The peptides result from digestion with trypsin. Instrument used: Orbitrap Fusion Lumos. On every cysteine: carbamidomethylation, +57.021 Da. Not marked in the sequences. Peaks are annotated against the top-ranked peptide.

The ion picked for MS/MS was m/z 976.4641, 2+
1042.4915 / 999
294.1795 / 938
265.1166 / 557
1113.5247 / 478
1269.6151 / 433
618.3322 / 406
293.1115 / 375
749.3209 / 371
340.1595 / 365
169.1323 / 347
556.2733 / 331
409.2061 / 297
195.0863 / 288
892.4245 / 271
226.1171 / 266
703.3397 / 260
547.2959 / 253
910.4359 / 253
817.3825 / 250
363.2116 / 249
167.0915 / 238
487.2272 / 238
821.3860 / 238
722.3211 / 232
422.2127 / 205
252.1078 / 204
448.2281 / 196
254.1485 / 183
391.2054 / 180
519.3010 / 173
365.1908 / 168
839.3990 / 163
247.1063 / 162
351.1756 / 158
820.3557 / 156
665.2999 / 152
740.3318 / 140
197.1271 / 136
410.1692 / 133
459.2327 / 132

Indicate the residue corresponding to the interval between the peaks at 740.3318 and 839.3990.
The residue mass of valine (V) is 99.0684, which matches the gap of 99.0672.

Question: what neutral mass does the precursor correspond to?
1950.914 Da; that is (m/z − 1.00728) times 2.

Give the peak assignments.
{"y2": 294.1795, "y3": 409.2061, "y4": 556.2733, "y5": 703.3397, "y6": 817.3825, "y8": 1042.4915, "y9": 1113.5247, "y11": 1269.6151, "b2": 293.1115, "b7": 740.3318, "b8": 839.3990, "b9": 910.4359, "b6-H2O": 665.2999, "b7-H2O": 722.3211, "b8-H2O": 821.3860, "b9-H2O": 892.4245, "a2": 265.1166, "internal GH-CO": 167.0915, "internal PV-CO": 169.1323, "internal GH": 195.0863, "internal PV": 197.1271, "internal PQ": 226.1171, "internal GHG": 252.1078, "internal PVG": 254.1485, "internal PQN": 340.1595, "internal VGHG": 351.1756, "internal HGVA": 365.1908, "internal PVGH": 391.2054, "internal FFD": 410.1692, "internal PVGHG": 448.2281, "internal PQNF": 487.2272, "internal PVGHGV": 547.2959, "internal PQNFFD": 749.3209}

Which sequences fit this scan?
EYPVGHGVAPQNFFDFK (very high, 99%)

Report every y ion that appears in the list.
y2, y3, y4, y5, y6, y8, y9 and y11.

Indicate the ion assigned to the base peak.
Peak m/z 1042.4915 -> y8: the last 8 residues (PQNFFDFK), charge 1+.

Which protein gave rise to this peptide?
Phospholipase/Carboxylesterase (Fjoh_2447, A5FH45), residues 193 to 209.